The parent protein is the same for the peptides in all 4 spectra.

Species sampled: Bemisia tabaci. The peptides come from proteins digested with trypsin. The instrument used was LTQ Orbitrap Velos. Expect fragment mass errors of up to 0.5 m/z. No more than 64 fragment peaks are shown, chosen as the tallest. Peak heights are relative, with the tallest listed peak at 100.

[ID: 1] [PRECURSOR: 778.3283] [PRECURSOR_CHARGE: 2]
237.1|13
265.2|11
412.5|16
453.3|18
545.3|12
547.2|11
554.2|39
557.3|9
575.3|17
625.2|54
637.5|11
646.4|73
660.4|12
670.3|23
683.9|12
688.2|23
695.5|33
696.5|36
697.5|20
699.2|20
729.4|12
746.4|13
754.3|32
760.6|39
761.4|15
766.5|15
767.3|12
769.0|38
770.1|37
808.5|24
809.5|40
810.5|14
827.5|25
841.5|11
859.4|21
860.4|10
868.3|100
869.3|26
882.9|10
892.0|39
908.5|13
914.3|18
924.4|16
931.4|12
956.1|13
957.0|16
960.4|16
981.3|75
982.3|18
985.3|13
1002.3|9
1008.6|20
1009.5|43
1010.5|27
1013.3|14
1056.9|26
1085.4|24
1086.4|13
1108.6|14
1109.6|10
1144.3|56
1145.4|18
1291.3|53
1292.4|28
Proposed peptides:
#1 TYFYLNEATC(+45.99)ER [0.99]
Interpreted peaks: y7 at 868.3, y8 at 981.3, y10++ at 646.4, y9 at 1144.3, y5 at 625.2, y10 at 1291.3, y4 at 554.2, precursor-H2O++ at 769.0, y6 at 754.3, y10 13C at 1292.4, y7 13C at 869.3, b9-H2O at 1085.4, b5 at 688.2, b5-H2O at 670.3, y8 13C at 982.3, b7-NH3 at 914.3, y9 13C at 1145.4, y3 at 453.3, b4 at 575.3, a2 at 237.1, b9-H2O 13C at 1086.4, b8-NH3 at 985.3, b7 at 931.4, a5 at 660.4, b2 at 265.2, a4 at 547.2, b8 at 1002.3, b4-H2O at 557.3

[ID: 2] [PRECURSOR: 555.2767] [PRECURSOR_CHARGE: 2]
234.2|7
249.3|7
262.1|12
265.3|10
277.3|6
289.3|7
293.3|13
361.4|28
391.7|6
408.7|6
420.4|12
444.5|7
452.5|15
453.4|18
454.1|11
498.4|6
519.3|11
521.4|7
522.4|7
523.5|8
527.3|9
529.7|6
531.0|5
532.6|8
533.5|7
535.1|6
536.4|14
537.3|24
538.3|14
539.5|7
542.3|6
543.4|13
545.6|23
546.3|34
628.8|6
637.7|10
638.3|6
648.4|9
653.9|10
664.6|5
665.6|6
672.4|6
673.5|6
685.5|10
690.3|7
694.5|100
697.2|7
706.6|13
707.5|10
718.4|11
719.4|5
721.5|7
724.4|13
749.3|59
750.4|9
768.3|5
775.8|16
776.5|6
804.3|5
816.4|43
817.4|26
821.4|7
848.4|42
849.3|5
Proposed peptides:
#1 NFVTEVMGGR [0.99]
Interpreted peaks: y7 at 749.3, y8 at 848.4, precursor-H2O++ at 546.3, b3 at 361.4, y4 at 420.4, b2 at 262.1, y5 at 519.3, y7 13C at 750.4, y6 at 648.4, a2 at 234.2, y3 at 289.3, b6 at 690.3, b7 at 821.4, b6-NH3 at 673.5, b6-H2O at 672.4, b7-NH3 at 804.3, y8 13C at 849.3

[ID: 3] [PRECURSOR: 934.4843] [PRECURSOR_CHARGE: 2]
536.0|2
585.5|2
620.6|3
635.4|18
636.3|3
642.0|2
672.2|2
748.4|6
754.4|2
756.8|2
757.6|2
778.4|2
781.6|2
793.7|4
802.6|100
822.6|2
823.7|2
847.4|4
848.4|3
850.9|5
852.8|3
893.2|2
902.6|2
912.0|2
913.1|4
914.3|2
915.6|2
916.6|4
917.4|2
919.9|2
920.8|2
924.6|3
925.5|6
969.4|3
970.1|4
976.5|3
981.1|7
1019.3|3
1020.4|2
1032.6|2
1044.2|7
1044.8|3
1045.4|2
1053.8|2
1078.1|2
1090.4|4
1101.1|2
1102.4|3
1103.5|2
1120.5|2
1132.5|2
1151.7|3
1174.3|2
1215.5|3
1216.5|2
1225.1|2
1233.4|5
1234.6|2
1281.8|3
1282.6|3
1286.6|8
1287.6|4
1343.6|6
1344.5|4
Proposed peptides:
#1 YTPYGPVNEVLPYLSR [0.99]
Interpreted peaks: y14++ at 802.6, y5 at 635.4, y11 at 1286.6, y12 at 1343.6, y6 at 748.4, b11 at 1233.4, y7 at 847.4, y9 at 1090.4, y11 13C at 1287.6, y12 13C at 1344.5, y5 13C at 636.3, y8 at 976.5, b11-H2O at 1215.5, b10-H2O at 1102.4, b10 at 1120.5, b7 at 778.4, b11 13C at 1234.6

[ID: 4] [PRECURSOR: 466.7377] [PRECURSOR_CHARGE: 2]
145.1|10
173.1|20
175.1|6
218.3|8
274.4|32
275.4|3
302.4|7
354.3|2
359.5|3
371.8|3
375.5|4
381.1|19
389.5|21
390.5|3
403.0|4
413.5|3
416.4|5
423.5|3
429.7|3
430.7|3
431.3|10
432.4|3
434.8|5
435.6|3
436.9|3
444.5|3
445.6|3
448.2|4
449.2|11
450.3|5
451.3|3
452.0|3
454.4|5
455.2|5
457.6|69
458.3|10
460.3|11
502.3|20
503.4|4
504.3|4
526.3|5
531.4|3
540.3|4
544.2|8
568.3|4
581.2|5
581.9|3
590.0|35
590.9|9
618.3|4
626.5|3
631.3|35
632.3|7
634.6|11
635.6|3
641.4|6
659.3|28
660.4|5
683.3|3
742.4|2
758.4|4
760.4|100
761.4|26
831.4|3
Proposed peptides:
#1 TAEELDVR [0.99]
Interpreted peaks: y6 at 760.4, precursor-H2O++ at 457.6, y5 at 631.3, y2 at 274.4, b6 at 659.3, y6 13C at 761.4, y4 at 502.3, b2 at 173.1, a2 at 145.1, b5 at 544.2, y5 13C at 632.3, y1 at 175.1, b6-H2O at 641.4, b6 13C at 660.4, b5-H2O at 526.3, y4 13C at 503.4, b7 at 758.4, y7 at 831.4, y6-H2O at 742.4

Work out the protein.
Proline dehydrogenase (BEMITA_LOCUS10364, A0A9P0CGK2).

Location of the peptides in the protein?
TYFYLNEATCER (231-242), NFVTEVMGGR (289-298), TAEELDVR (395-402), YTPYGPVNEVLPYLSR (581-596).

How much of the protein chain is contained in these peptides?
Sequence coverage is 7% (46 of 639 residues).